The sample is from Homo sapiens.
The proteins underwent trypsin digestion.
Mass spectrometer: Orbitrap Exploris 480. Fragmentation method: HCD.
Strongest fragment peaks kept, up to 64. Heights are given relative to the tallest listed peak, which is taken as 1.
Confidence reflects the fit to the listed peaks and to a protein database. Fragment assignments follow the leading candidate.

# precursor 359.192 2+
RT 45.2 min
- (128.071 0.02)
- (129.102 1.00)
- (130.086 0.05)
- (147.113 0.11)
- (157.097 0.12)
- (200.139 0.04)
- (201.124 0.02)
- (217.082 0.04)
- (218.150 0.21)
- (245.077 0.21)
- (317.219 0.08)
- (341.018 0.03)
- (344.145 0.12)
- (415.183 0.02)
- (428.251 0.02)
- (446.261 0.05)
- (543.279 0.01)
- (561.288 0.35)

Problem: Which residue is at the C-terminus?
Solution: That is lysine (K).

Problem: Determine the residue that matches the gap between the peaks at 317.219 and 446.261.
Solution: The separation is 129.042, consistent with glutamate (E) at residue mass 129.043.

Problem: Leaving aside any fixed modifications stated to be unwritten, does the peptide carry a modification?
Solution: Nope.

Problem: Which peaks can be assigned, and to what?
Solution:
147.113,y1 +K
218.150,y2 +A
317.219,y3 +V
446.261,y4 +E
561.288,y5 +D
157.097,b2 +GV
130.086,y1-NH3
200.139,y2-H2O
201.124,y2-NH3
428.251,y4-H2O
543.279,y5-H2O
129.102,a2
217.082,int(DE-CO)
245.077,int(DE)
344.145,int(VDE)
415.183,int(DEVA)

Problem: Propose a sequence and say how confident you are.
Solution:
1. GVDEVAK - very high, 99%

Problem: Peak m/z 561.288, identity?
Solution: At m/z 561.288 the ion is y5, which denotes the last 5 residues (DEVAK), charge 1+.

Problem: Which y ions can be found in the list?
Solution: y1, y2, y3, y4 and y5.

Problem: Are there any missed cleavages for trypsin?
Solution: None.

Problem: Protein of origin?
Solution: Poly [ADP-ribose] polymerase 1 (PARP1, P09874), residues 215 to 221.